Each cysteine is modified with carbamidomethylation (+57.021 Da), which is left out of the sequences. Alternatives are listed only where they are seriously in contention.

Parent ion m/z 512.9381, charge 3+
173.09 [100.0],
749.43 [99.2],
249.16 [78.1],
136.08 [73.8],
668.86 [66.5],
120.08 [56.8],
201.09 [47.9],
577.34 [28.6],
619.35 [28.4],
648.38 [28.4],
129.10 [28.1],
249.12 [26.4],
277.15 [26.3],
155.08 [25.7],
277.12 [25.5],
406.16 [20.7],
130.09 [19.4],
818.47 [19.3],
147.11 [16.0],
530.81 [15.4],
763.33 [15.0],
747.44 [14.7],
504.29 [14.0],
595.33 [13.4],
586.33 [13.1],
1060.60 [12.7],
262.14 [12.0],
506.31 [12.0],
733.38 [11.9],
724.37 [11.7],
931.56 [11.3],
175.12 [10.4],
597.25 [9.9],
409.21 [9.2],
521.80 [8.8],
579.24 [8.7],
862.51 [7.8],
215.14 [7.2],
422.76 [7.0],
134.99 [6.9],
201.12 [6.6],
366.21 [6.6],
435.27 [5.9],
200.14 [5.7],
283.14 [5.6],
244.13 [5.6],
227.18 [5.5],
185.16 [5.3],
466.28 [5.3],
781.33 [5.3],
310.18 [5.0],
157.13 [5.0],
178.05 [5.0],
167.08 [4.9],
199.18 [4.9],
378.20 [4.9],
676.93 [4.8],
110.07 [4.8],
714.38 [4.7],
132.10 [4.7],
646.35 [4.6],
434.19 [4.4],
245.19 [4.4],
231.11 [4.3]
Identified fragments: 173.09 (a2), 668.86 (y11++), 120.08 (imm(F)), 201.09 (b2), 619.35 (y5), 129.10 (y1-H2O), 249.12 (int. EF-CO), 277.12 (int. EF), 406.16 (int. EFE), 130.09 (y1-NH3), 818.47 (y7), 147.11 (y1), 530.81 (y9++), 747.44 (y6), 504.29 (y4-H2O), 595.33 (y10++), 586.33 (y10-H2O++), 1060.60 (y9), 262.14 (y2), 733.38 (y12++), 724.37 (y12-H2O++), 931.56 (y8), 409.21 (y3), 521.80 (y9-H2O++), 200.14 (int. AK), 244.13 (y2-H2O), 466.28 (y8++), 310.18 (y5++)
Peptide call: AEFEELAKPIFDK
P(correct): 99%
Could also be: none found
Share of listed intensity explained: 53%
Bond coverage: 11 of 12
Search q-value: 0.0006
Source protein: Hsp-110 protein (WBGene00101644, A0A2A6CD08)
Residues: 271-283
Organism: Pristionchus pacificus

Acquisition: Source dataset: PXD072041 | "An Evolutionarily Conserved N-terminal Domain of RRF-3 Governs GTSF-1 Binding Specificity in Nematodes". The study covers Caenorhabditis briggsae and Pristionchus pacificus. Sample details: material: whole animals (gravid adults); genotype: wild type; treatment: IgG control (rabbit IgG); time: adult; extract: immunoprecipitation. The digesting enzyme was trypsin. Mass spectrometer Q Exactive Plus, fragmentation HCD.